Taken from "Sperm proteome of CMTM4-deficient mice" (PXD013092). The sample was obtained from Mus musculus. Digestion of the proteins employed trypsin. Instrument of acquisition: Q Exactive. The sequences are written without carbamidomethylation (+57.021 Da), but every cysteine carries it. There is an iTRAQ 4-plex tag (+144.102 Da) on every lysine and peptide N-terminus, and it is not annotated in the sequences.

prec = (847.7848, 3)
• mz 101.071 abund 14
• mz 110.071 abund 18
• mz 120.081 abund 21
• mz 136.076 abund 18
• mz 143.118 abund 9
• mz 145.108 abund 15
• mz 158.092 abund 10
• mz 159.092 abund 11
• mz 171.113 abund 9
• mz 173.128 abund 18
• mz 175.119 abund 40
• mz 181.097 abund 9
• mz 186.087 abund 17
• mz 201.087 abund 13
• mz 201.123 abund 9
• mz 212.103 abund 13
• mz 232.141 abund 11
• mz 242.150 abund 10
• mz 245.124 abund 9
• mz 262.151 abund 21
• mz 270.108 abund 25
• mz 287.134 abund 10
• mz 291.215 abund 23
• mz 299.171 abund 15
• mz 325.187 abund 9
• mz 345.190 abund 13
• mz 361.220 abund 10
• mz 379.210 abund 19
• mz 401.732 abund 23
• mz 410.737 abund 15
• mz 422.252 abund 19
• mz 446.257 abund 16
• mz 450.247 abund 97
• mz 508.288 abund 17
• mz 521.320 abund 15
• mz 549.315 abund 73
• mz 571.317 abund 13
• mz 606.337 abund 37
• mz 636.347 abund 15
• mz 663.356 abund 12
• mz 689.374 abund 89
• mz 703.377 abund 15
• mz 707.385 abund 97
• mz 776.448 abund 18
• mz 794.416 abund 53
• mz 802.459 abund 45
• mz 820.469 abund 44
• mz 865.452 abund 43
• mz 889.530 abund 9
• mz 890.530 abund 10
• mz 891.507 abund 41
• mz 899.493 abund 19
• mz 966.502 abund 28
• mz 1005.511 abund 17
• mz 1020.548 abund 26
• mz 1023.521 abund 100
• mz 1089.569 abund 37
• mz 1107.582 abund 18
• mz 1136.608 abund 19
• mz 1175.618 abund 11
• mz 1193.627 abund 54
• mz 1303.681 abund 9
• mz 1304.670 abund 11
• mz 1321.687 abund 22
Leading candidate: SFAVGTLAESIQGLGTASAQFVSR [95%]
Calculated mass: 2540.3357 Da
Error: -1.2 ppm
Organism: Mus musculus
Precursor neutral mass: 2540.333 Da
Identified fragments: 1023.52 y10, 707.39 b6, 450.25 b3, 689.37 b6-H2O, 549.32 b4, 1193.63 y12, 794.42 y7, 802.46 b7-H2O, 820.47 b7, 865.45 y8, 891.51 b8, 175.12 y1, 1089.57 b10-H2O, 606.34 b5, 966.50 y9, 1020.55 b9, 1321.69 y13, 262.15 y2, 120.08 immonium F, 379.21 b2, 422.25 a3, 1136.61 y11, 173.13 int. SI-CO, 1107.58 b10, 186.09 int. QG, 1005.51 y10-H2O, 508.29 y4, 145.11 tag ion, 636.35 y5, 521.32 a4, 299.17 int. IQG, 101.07 immonium Q, 201.09 int. AE, 345.19 y6-H2O^2+, 1175.62 y12-H2O, 1304.67 y13-NH3, 232.14 b1, 242.15 int. IQ, 361.22 y3, 158.09 y1-NH3, 287.13 int. SAQ, 143.12 int. AV-CO, 1303.68 y13-H2O, 201.12 int. SI, 245.12 y2-NH3, 171.11 int. AV